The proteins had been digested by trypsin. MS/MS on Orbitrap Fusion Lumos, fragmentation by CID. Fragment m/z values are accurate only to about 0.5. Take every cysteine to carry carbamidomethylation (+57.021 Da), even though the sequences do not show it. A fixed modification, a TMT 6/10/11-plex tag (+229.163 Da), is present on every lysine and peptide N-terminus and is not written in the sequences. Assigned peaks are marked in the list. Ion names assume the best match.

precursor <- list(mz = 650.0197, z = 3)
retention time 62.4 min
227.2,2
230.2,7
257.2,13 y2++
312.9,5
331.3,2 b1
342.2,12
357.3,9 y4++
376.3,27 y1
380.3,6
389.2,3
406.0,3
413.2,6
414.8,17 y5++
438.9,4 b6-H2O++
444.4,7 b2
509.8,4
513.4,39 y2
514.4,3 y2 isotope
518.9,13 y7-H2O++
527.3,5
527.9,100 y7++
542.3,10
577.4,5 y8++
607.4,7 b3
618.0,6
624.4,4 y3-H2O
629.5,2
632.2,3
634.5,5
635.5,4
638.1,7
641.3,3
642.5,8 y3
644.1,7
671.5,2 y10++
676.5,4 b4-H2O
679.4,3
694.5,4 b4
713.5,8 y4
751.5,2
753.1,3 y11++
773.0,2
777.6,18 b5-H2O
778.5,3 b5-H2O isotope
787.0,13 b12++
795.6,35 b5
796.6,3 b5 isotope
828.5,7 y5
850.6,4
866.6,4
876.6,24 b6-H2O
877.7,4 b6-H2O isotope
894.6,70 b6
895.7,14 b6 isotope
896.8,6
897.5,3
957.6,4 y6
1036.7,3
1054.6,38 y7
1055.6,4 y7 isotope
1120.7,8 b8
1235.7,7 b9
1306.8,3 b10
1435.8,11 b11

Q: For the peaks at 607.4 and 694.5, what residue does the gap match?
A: The gap equals 87.1 and corresponds to serine (S), which has a residue mass of 87.0.

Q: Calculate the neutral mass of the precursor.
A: It comes to 1947.037 Da, via (m/z − 1.00728) × 3.

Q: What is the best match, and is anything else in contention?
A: TLYSTVPEDAEHK
Certainty: 99%

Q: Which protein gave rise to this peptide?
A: Dedicator of cytokinesis protein 10 (DOCK10, Q96BY6), residues 91 to 103.

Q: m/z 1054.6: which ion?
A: m/z: 1054.6 | Ion: y7 | Description: the last 7 residues (PEDAEHK), charge 1+